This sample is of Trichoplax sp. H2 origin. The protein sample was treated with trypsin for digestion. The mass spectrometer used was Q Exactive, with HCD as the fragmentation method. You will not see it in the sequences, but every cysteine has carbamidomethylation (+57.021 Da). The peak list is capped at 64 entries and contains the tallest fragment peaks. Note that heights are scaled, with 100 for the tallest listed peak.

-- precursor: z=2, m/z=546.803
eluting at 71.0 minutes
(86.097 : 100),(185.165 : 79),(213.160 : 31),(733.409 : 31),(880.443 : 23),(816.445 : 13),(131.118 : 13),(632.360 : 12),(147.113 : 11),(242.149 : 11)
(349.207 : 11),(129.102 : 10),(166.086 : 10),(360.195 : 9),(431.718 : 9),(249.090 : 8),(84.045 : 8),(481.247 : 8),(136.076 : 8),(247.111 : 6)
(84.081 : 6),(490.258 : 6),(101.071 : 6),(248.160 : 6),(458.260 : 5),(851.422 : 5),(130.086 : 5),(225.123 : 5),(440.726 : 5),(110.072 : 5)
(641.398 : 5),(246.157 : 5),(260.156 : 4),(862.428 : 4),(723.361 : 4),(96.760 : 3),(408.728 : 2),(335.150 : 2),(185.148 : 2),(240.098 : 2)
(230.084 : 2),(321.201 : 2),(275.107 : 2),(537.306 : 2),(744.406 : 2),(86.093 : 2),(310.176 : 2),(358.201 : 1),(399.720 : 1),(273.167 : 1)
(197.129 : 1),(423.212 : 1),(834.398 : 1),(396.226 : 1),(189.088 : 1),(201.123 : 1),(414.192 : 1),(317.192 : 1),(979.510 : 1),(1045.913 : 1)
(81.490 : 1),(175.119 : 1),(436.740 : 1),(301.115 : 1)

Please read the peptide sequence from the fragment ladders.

Precursor record: m/z 546.803 | charge 2+ | neutral mass 1091.591 Da.

Stepping through the y ions from the C-terminus, beginning from water plus a proton (19.018):
y1 147.113: +128.095 = K
y2 248.160: +101.047 = T
y3 349.207: +101.047 = T
y(n) 632.360: +283.153 = an unassigned stretch
y(n) 733.409: +101.049 = T
y(n) 880.443: +147.034 = M(+15.99)
y(n) 979.510: +99.067 = V
MH+ minus the last y ion: 113.09 = L/I

b ladder as read from the N-terminus, with a proton (1.007) as the base:
b2 213.160: +212.153 = a mass that would fit L/I + V
b3 360.195: +147.035 = M(+15.99)

The steps fix LVM[Oxidation]T[gap 283.153]TTK, where a mass stands for residues that they leave open. L = Leu or Ile.

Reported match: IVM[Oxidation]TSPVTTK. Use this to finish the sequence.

SPV weighs 283.153, for the gap of 283.153.
Total: 1091.590 Da calculated, 1091.591 Da from the precursor.

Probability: 99%
Explained peaks:
mz,ion
84.081,K-NH3 immonium
86.097,L/I immonium
129.102,y1-H2O
130.086,y1-NH3
147.113,y1
185.165,a2
189.088,internal TS
197.129,internal PV
201.123,internal VT
213.160,b2
247.111,internal VM[Oxidation]
248.160,y2
249.090,internal M[Oxidation]T
273.167,y5++
349.207,y3
358.201,y7-H2O++
360.195,b3
408.728,y8-CH4SO++
431.718,y8-H2O++
440.726,y8++
458.260,y9-CH4SO++
490.258,y9++
632.360,y6
733.409,y7
816.445,y8-CH4SO
862.428,y8-H2O
880.443,y8
979.510,y9